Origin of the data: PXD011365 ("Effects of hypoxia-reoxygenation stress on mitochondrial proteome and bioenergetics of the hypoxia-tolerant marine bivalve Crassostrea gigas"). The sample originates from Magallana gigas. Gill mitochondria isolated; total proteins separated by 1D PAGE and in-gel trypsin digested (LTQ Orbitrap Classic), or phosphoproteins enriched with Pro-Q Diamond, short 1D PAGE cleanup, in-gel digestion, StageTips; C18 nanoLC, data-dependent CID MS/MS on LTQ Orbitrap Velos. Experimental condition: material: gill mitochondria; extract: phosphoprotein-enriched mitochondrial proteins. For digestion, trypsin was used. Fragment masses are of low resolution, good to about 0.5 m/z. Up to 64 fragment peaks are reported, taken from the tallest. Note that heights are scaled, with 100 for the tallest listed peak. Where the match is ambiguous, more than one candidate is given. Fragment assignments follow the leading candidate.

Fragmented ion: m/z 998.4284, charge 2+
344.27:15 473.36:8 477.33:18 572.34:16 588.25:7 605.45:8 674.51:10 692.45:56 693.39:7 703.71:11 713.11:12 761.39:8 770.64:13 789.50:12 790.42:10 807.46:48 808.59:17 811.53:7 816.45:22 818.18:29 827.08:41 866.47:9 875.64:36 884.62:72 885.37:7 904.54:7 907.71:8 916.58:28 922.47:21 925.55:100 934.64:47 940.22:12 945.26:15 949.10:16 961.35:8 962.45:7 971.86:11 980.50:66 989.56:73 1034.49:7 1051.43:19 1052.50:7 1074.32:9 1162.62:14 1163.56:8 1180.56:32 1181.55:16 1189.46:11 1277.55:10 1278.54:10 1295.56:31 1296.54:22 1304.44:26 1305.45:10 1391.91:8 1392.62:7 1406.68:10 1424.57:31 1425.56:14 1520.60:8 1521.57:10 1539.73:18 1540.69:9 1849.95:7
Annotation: y(4) at 477.33; y(5) at 605.45; y(6) at 692.45; y(7) at 807.46; y(8) at 922.47; y(9) at 1051.43; y(10) at 1180.56; y(11) at 1295.56; y(12) at 1424.57; y(12)++ at 713.11; y(13) at 1539.73; y(13)++ at 770.64; y(14)++ at 827.08; y(15)++ at 884.62; y(16)++ at 949.10; b(3) at 344.27; b(5) at 572.34; b(7) at 816.45; b(8) at 945.26; b(9) at 1074.32; b(10) at 1189.46; b(11) at 1304.44; b(16) at 1849.95; b(16)++ at 925.55; y(5)-NH3 at 588.25; y(6)-H2O at 674.51; y(7)-H2O at 789.50; y(8)-H2O at 904.54; y(9)-NH3 at 1034.49; y(10)-H2O at 1162.62; y(11)-H2O at 1277.55; y(12)-H2O at 1406.68; y(13)-H2O at 1521.57; y(13)-H2O++ at 761.39; y(15)-H2O++ at 875.64; parent-H2O++ at 989.56; y(6) isotope at 693.39; y(7) isotope at 808.59; y(9) isotope at 1052.50; y(10) isotope at 1181.55; y(11) isotope at 1296.54; b(11) isotope at 1305.45; y(12) isotope at 1425.56; y(13) isotope at 1540.69
Possible sequences: {"VEDLDEDEEDDSKSKDK": "near certain"}
Modified residues: none
Chemical formula: C79H126N20O40
Calculated monoisotopic mass: 1994.8440 Da
Explained intensity: 76%
Cleavages seen: 14 of 16
Order not shown by the fragments: S14-D16